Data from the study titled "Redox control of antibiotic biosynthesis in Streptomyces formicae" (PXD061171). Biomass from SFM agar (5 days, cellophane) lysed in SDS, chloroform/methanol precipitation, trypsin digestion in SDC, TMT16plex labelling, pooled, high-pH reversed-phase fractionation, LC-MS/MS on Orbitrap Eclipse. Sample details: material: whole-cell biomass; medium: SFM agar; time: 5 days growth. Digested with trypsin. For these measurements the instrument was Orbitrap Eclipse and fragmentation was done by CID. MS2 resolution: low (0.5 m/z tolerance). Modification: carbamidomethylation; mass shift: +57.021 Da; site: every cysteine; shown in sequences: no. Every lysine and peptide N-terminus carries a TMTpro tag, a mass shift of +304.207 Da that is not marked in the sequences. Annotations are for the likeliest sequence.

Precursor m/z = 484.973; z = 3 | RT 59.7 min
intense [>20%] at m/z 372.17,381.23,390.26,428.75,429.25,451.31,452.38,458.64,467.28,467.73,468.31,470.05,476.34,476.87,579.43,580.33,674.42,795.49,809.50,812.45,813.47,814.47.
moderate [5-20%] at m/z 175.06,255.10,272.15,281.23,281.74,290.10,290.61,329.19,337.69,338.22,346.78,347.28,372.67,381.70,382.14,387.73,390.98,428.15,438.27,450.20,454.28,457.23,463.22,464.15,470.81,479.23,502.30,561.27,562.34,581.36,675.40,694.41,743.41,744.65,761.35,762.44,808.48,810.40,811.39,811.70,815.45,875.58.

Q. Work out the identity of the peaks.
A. y1 +K at 451.31 | y2 +Q at 579.43 | y3²⁺ +L at 346.78 | y4²⁺ +S at 390.26 | b3 +GQA at 561.27 | b4 +I at 674.42 | b4²⁺ at 337.69 | b5 +S at 761.35 | y5-NH3 at 875.58 | b6-H2O²⁺ at 428.75 | b5²⁺ or y4-H2O²⁺ at 381.23 | parent-H2O³⁺ at 479.23 | y1+i at 452.38 | y2+i at 580.33 | b4+i at 675.40 | b5+i at 762.44

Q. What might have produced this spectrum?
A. {"GQAISLQK": "99%"}

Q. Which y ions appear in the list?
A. y1, y2, y3 and y4.